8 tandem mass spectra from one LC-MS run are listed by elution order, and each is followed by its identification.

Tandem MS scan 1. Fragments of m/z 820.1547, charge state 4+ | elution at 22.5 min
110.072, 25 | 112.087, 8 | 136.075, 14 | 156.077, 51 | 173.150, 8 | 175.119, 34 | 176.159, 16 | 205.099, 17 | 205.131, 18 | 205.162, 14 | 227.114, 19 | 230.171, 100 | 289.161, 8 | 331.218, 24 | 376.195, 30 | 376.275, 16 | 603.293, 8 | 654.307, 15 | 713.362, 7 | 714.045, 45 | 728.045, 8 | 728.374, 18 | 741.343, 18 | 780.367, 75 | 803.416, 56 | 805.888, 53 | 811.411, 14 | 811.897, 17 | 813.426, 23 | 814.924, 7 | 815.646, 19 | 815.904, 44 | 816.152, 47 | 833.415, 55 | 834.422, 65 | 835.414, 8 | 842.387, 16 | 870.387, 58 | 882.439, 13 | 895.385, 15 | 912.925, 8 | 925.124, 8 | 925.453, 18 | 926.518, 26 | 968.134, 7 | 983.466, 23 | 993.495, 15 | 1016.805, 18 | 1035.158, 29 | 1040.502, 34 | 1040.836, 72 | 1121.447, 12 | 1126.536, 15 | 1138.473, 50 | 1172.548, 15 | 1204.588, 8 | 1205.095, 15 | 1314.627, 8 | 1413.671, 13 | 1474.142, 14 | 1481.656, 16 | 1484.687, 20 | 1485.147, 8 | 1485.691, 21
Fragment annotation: [(175.119, "y1 +R"), (289.161, "y2 +N"), (376.195, "y3 +S"), (780.367, "y6 +FQE"), (895.385, "y7 +D"), (1138.473, "y9 +NE"), (805.888, "y11++ +K(tmt)D"), (912.925, "y13++ +VD"), (728.045, "y14+++ +K(tmt)"), (1204.588, "y16++ +PE"), (803.416, "y16+++"), (331.218, "b1 +(tmt)-T"), (654.307, "b3 +YC(cam)"), (741.343, "b4 +S"), (870.387, "b5 +E"), (834.422, "b10++"), (714.045, "b12+++ +K(tmt)D"), (833.415, "b15+++ +NED"), (882.439, "b16+++ +F"), (925.124, "b17+++ +Q"), (968.134, "b18+++ +E"), (1035.158, "b20+++ +SN"), (1121.447, "y9-NH3"), (1314.627, "b16-NH3++"), (842.387, "a5"), (815.646, "p-H2O++++"), (815.904, "p-NH3++++"), (112.087, "R-NH3 immonium"), (136.075, "Y immonium"), (230.171, "tag ion"), (728.374, "y14+++ isotope"), (816.152, "p-NH3++++ isotope"), (925.453, "b17+++ isotope"), (1205.095, "y16++ isotope")]
Best hit: (tmt)-TYC(cam)SEPEK(tmt)VDK(tmt)DNEDFQESNR, 0.99
Elemental formula: C130[13C]12H220N33[15N]3O50S; Matched intensity: 63%; Protein's organism: Homo sapiens

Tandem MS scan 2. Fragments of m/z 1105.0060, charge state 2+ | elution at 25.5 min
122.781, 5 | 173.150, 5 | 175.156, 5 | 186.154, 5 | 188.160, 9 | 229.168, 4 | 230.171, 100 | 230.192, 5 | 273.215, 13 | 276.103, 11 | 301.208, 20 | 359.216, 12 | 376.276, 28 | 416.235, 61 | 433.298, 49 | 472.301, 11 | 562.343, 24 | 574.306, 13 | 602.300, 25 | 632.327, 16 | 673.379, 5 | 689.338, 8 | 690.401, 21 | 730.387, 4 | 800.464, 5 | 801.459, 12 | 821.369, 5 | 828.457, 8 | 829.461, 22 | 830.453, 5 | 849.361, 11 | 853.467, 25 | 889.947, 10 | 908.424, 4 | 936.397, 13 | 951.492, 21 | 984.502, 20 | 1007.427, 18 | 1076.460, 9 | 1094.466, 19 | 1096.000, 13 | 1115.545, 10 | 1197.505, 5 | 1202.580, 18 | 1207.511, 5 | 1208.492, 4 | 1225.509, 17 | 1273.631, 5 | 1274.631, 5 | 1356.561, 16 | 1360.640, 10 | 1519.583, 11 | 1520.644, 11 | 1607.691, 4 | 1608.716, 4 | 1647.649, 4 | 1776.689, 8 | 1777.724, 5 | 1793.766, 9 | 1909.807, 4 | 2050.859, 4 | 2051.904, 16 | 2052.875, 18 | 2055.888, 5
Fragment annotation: [(376.276, "y1 +K(tmt)"), (433.298, "y2 +G"), (562.343, "y3 +E"), (690.401, "y4 +Q"), (853.467, "y5 +Y"), (984.502, "y6 +M"), (1115.545, "y7 +M"), (1202.580, "y8 +S"), (1273.631, "y9 +A"), (1360.640, "y10 +S"), (1607.691, "y12 +SC(cam)"), (1793.766, "y14 +GE"), (301.208, "b1 +(tmt)-A"), (416.235, "b2 +D"), (602.300, "b4 +GE"), (689.338, "b5 +S"), (849.361, "b6 +C(cam)"), (936.397, "b7 +S"), (1007.427, "b8 +A"), (1094.466, "b9 +S"), (1225.509, "b10 +M"), (1356.561, "b11 +M"), (1519.583, "b12 +Y"), (1647.649, "b13 +Q"), (1776.689, "b14 +E"), (673.379, "y4-NH3"), (1076.460, "b9-H2O"), (1207.511, "b10-H2O"), (273.215, "a1"), (574.306, "a4"), (821.369, "a6"), (1197.505, "a10"), (1096.000, "p-H2O++"), (230.171, "tag ion"), (1274.631, "y9 isotope")]
Best hit: (tmt)-ADGESC(cam)SASMMYQEGK(tmt), 0.99
Elemental formula: C84[13C]8H147N21[15N]2O33S3; Matched intensity: 72%; Protein's organism: Homo sapiens

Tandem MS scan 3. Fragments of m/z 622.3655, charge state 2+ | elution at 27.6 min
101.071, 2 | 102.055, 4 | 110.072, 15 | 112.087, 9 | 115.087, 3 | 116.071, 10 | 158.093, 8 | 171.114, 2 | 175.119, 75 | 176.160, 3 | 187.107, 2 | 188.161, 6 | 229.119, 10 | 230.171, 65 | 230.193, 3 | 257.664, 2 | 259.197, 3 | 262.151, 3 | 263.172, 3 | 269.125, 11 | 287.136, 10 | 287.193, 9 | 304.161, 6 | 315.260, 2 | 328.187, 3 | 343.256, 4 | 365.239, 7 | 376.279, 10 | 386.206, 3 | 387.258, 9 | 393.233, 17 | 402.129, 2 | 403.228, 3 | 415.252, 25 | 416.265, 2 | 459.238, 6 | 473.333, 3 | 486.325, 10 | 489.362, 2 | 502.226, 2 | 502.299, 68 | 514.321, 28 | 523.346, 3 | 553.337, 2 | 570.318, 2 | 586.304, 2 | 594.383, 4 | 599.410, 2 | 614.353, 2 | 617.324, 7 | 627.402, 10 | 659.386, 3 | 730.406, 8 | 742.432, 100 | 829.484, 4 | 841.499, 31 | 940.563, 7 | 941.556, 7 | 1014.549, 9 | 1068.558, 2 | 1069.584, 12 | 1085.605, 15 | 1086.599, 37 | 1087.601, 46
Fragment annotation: [(175.119, "y1 +R"), (304.161, "y2 +E"), (403.228, "y3 +V"), (502.299, "y4 +V"), (617.324, "y5 +D"), (730.406, "y6 +L"), (829.484, "y7 +V"), (287.193, "b1 +(tmt)-G"), (415.252, "b2 +Q"), (514.321, "b3 +V"), (627.402, "b4 +L"), (742.432, "b5 +D"), (841.499, "b6 +V"), (940.563, "b7 +V"), (158.093, "y1-NH3"), (287.136, "y2-NH3"), (386.206, "y3-NH3"), (259.197, "a1"), (387.258, "a2"), (486.325, "a3"), (599.410, "a4"), (229.119, "internal LD"), (328.187, "internal VLD"), (101.071, "Q immonium"), (102.055, "E immonium"), (112.087, "R-NH3 immonium"), (230.171, "tag ion")]
Best hit: (tmt)-GQVLDVVER, 0.99
Elemental formula: C51[13C]4H95N14[15N]O17; Matched intensity: 66%; Protein's organism: Homo sapiens

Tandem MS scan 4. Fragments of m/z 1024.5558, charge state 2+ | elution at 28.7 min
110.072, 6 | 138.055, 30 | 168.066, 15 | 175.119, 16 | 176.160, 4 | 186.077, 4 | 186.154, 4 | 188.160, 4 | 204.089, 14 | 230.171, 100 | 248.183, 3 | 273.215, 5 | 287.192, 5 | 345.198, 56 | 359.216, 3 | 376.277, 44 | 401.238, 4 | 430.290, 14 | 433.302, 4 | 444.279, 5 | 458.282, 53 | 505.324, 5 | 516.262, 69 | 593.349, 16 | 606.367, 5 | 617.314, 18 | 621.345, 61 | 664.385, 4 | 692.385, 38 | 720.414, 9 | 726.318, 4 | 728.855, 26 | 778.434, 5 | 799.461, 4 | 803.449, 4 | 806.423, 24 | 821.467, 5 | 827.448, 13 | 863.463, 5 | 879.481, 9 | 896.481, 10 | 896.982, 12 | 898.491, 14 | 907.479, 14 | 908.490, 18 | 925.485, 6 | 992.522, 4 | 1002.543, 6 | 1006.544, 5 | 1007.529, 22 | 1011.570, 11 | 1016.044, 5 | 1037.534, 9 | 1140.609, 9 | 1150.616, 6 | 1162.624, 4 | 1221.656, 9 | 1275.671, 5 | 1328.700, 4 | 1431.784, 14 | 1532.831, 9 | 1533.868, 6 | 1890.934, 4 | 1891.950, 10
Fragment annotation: [(376.277, "y1 +K(tmt)"), (505.324, "y2 +E"), (606.367, "y3 +T"), (720.414, "y4 +N"), (821.467, "y5 +T"), (908.490, "y6 +S"), (1037.534, "y7 +E"), (1150.616, "y8 +L"), (1221.656, "y9 +A"), (1431.784, "y11 +PL"), (1532.831, "y12 +T"), (287.192, "b1 +(tmt)-G"), (401.238, "b2 +N"), (516.262, "b3 +D"), (617.314, "b4 +T"), (827.448, "b6 +PL"), (898.491, "b7 +A"), (1011.570, "b8 +L"), (1140.609, "b9 +E"), (1328.700, "b11 +ST"), (803.449, "y5-H2O"), (1016.044, "p-NH3++"), (230.171, "tag ion")]
Best hit: (tmt)-GNDTPLALESTNTEK(tmt), 0.99
Elemental formula: C81[13C]8H148N20[15N]2O32; Matched intensity: 42%; Protein's organism: Homo sapiens

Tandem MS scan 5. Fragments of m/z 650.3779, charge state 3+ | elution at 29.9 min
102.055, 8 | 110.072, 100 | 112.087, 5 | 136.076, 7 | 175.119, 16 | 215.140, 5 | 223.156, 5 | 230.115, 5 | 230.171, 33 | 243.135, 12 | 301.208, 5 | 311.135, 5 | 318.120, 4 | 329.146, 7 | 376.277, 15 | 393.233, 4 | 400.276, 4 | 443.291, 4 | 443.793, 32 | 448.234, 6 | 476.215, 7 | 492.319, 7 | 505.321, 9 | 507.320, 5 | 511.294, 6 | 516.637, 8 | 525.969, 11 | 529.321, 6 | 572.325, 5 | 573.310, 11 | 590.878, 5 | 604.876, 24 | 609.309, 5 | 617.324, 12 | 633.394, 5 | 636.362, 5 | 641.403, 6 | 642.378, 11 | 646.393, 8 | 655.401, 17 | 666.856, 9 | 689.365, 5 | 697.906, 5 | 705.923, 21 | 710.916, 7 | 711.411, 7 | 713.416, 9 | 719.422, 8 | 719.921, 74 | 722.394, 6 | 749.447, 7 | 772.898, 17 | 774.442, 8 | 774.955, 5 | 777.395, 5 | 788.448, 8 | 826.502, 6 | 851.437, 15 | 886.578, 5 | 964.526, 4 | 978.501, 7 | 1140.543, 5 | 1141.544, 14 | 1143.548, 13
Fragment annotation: [(511.294, "y4"), (301.208, "b1 +(tmt)-A"), (400.276, "b2 +V"), (529.321, "b3 +E"), (886.578, "b4 +K(tmt)"), (443.793, "b4++"), (492.319, "b5++ +P"), (604.876, "b7++ +PQ"), (655.401, "b8++ +T"), (719.921, "b9++ +E"), (788.448, "b10++ +H"), (243.135, "y2-H2O"), (851.437, "y7-H2O"), (646.393, "b8-H2O++"), (711.411, "b9-NH3++"), (230.115, "internal QT"), (102.055, "E immonium"), (110.072, "H immonium"), (230.171, "tag ion")]
Best hit: (tmt)-AVEK(tmt)PPQTEHIEL, 0.99
Elemental formula: C82[13C]8H147N19[15N]2O26; Matched intensity: 52%; Protein's organism: Homo sapiens

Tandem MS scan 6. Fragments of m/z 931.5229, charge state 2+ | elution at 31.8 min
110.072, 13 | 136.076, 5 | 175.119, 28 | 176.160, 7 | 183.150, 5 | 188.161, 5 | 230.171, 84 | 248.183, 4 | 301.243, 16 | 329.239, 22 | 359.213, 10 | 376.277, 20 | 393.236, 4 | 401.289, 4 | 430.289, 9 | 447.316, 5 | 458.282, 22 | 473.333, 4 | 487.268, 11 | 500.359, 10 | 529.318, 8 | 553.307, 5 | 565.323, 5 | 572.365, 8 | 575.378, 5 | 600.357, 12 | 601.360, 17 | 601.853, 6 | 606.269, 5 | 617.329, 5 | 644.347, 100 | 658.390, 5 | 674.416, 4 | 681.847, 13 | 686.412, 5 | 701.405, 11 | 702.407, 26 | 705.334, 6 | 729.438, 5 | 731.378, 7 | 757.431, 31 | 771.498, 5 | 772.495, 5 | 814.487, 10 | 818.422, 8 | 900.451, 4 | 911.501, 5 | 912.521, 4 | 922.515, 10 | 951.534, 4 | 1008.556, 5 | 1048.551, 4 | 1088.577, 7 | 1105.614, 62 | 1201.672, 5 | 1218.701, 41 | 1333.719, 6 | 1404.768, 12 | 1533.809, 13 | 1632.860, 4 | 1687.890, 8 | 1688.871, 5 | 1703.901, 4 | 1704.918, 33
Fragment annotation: [(175.119, "y1 +R"), (401.289, "y3 +LI"), (500.359, "y4 +V"), (814.487, "y7 +GQE"), (951.534, "y8 +H"), (1008.556, "y9 +G"), (1105.614, "y10 +P"), (553.307, "y10++"), (1218.701, "y11 +I"), (1333.719, "y12 +D"), (1404.768, "y13 +A"), (1533.809, "y14 +E"), (329.239, "b1 +(tmt)-V"), (458.282, "b2 +E"), (529.318, "b3 +A"), (644.347, "b4 +D"), (757.431, "b5 +I"), (911.501, "b7 +PG"), (1048.551, "b8 +H"), (617.329, "b10++ +GQ"), (681.847, "b11++ +E"), (731.378, "b12++ +V"), (1687.890, "b14 +LI"), (1088.577, "y10-NH3"), (1201.672, "y11-NH3"), (301.243, "a1"), (430.289, "a2"), (729.438, "a5"), (922.515, "p-H2O++"), (110.072, "H immonium"), (230.171, "tag ion")]
Best hit: (tmt)-VEADIPGHGQEVLIR, 0.99
Elemental formula: C79[13C]4H137N22[15N]O25; Matched intensity: 68%; Protein's organism: Homo sapiens

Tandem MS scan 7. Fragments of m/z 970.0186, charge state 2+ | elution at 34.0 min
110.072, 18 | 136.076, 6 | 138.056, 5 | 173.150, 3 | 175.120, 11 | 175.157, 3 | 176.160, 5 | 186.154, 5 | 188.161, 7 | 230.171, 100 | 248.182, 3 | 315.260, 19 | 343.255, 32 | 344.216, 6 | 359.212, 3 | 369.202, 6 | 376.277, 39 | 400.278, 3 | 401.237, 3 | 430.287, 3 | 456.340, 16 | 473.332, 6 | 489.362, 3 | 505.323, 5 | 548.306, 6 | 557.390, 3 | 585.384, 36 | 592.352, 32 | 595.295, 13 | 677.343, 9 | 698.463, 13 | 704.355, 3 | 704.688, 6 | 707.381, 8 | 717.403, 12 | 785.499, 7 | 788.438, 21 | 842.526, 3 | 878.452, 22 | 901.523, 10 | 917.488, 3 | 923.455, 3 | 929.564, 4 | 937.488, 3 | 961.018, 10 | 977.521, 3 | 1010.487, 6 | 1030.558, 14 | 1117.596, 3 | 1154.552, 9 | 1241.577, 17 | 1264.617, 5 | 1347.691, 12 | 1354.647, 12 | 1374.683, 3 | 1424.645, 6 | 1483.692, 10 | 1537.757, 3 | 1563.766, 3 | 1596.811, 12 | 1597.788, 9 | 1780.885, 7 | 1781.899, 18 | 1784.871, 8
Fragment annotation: [(376.277, "y1 +K(tmt)"), (505.323, "y2 +E"), (592.352, "y3 +S"), (707.381, "y4 +D"), (923.455, "y6 +SE"), (1010.487, "y7 +S"), (1154.552, "y9 +GS"), (1241.577, "y10 +S"), (1354.647, "y11 +L"), (1483.692, "y12 +E"), (343.255, "b1 +(tmt)-I"), (456.340, "b2 +L"), (585.384, "b3 +E"), (698.463, "b4 +L"), (785.499, "b5 +S"), (842.526, "b6 +G"), (929.564, "b7 +S"), (1347.691, "b11"), (1563.766, "b13 +SE"), (315.260, "a1"), (557.390, "a3"), (961.018, "p-H2O++"), (230.171, "tag ion")]
Best hit: (tmt)-ILELSGSSSEDSEK(tmt), 0.99
Elemental formula: C76[13C]8H141N17[15N]2O32; Matched intensity: 57%; Protein's organism: Homo sapiens

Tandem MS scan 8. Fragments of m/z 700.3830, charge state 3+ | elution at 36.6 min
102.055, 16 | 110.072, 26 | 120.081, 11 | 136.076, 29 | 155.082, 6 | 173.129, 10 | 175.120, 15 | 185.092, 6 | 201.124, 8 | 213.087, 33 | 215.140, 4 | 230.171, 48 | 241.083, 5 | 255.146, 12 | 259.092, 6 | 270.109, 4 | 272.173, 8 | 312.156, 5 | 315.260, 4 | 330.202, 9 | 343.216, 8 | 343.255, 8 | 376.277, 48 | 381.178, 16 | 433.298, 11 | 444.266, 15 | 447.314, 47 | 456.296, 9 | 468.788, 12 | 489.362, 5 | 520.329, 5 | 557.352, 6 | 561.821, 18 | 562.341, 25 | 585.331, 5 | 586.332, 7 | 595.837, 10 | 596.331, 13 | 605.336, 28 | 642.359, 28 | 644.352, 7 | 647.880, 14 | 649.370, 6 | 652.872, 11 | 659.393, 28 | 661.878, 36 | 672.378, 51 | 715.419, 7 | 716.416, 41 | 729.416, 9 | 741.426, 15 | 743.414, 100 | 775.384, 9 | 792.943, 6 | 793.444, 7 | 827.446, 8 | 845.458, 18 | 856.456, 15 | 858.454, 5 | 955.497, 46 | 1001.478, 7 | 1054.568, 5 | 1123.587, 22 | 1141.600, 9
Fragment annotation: [(376.277, "y1 +K(tmt)"), (447.314, "y2 +A"), (562.341, "y3 +D"), (659.393, "y4 +P"), (330.202, "y4++"), (716.416, "y5 +G"), (845.458, "y6 +E"), (444.266, "b2 +(tmt)-VD"), (557.352, "b3 +I"), (672.378, "b4 +D"), (743.414, "b5 +A"), (955.497, "b7 +PD"), (1054.568, "b8 +V"), (1141.600, "b9 +S"), (827.446, "y6-H2O"), (1123.587, "b9-H2O"), (715.419, "a5"), (155.082, "internal GP"), (173.129, "internal SI-CO"), (185.092, "internal PD-CO"), (201.124, "internal SI"), (213.087, "internal PD"), (270.109, "internal GPD"), (312.156, "internal PDV"), (102.055, "E immonium"), (230.171, "tag ion")]
Best hit: (tmt)-VDIDAPDVSIEGPDAK(tmt), 0.99
Elemental formula: C86[13C]8H153N19[15N]2O32; Matched intensity: 58%; Protein's organism: Homo sapiens

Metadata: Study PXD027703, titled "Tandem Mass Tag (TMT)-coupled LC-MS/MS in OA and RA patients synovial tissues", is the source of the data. The sample originates from Homo sapiens. Sample conditions: run type: fraction series; material: synovial tissue; mixed groups: rheumatoid arthritis pools and osteoarthritis pools; extract: high pH reversed-phase peptide fraction. Enzymatic digestion was performed using trypsin. MS/MS on Q Exactive, fragmentation by HCD.